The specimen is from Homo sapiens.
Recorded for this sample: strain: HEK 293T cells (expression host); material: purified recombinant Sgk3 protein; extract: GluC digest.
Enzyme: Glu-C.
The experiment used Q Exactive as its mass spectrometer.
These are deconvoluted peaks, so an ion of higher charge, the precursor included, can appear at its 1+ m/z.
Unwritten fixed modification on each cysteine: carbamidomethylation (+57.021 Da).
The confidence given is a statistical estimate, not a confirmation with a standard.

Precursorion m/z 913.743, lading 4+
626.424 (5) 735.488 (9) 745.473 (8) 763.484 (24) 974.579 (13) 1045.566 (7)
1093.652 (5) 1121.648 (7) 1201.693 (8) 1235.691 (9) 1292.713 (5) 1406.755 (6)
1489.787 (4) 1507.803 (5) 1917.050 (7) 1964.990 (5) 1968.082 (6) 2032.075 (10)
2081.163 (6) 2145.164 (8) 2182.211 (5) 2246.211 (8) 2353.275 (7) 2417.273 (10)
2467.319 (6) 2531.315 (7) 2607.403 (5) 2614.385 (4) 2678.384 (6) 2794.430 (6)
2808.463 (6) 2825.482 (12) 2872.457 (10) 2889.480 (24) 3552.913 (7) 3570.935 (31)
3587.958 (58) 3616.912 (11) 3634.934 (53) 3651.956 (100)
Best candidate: no peptide assigned